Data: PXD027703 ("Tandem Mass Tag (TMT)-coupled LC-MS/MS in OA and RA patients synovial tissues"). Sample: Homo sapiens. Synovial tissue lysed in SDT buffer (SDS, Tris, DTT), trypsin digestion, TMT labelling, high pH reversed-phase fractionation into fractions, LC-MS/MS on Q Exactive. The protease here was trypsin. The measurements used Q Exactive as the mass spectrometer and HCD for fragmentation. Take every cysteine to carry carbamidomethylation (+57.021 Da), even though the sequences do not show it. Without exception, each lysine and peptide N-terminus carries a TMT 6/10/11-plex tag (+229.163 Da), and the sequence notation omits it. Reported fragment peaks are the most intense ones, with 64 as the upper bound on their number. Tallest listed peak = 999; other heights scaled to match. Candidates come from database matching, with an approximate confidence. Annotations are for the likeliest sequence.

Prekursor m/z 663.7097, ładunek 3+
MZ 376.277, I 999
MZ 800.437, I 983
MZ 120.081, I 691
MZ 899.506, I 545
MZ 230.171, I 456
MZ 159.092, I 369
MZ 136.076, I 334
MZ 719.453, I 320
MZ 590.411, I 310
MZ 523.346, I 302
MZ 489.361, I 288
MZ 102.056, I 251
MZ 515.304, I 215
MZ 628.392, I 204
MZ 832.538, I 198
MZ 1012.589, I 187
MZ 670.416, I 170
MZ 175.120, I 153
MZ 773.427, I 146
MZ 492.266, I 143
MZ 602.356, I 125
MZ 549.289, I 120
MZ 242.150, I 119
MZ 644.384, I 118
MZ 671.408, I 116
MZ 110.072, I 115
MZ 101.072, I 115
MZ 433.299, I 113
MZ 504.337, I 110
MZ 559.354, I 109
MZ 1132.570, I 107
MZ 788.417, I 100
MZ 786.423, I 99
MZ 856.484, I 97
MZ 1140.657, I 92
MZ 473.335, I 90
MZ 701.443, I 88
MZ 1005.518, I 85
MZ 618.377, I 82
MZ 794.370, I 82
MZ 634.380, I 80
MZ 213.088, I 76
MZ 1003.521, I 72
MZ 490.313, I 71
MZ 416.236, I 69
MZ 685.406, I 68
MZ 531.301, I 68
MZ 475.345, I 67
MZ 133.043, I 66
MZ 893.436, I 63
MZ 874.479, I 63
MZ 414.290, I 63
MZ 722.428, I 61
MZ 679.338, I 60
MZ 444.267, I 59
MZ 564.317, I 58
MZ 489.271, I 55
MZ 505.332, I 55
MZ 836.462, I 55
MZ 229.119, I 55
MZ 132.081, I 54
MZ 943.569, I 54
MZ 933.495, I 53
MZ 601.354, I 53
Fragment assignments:
mz,ion
101.07,immonium Q
102.06,immonium E
133.04,immonium C(cam)
230.17,tag ion
376.28,y1
416.24,b2
490.31,y2
601.35,y8^2
618.38,y3
628.39,b4
788.42,b5
First choice: GELVCLEEVLQNK [very likely, 85%] / none of these [long shot, 15%]
Calculated monoisotopic mass: 1988.1018 Da | Intensity explained: 23% | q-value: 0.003 | Source protein: RB1-inducible coiled-coil protein 1 (RB1CC1, Q8TDY2) | Residues: 897-909 | Measured neutral mass: 1988.107 Da